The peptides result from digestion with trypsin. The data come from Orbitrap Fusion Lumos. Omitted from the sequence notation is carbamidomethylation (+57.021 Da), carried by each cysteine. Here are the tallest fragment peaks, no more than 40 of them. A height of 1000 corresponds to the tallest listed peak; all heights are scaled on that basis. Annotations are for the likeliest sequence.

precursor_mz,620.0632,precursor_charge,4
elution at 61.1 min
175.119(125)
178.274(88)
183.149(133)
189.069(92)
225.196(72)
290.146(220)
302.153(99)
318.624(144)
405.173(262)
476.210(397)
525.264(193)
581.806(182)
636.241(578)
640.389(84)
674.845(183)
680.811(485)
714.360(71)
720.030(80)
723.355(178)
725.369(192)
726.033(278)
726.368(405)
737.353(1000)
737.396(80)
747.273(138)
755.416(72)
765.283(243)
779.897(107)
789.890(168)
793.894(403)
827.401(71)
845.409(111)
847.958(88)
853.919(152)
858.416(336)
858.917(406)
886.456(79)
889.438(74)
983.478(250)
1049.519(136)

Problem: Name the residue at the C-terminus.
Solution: R, arginine.

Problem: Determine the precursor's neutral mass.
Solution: Taking the proton mass 1.00728 off the m/z and then multiplying by 4 gives 2476.224 Da.

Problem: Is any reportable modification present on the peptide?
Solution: No modifications to list.

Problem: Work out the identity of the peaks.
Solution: y1 (175.119) | y5 (640.389) | y6 (755.416) | y7 (886.456) | y8 (1049.519) | y8²⁺ (525.264) | y9²⁺ (581.806) | y10²⁺ (674.845) | y11²⁺ (725.369) | y12²⁺ (789.890) | y13²⁺ (853.919) | y14²⁺ (889.438) | y16²⁺ (983.478) | y18³⁺ (726.033) | b2 (189.069) | b3 (302.153) | y13-NH3²⁺ (845.409) | y18³⁺ M+1 (726.368)

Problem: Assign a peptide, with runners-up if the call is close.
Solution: MGIPLSTAQETWLYMDHSIKR
Probability: 99%

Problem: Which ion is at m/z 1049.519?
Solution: Peak at m/z 1049.519, assigned y8: the last 8 residues (YMDHSIKR), charge 1+.

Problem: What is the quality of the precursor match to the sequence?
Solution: Using the theoretical m/z of 620.0633, one obtains an error of -0.2 ppm.

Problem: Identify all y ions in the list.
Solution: y1, y5, y6, y7, y8, y9, y10, y11, y12, y13, y14, y16 and y18.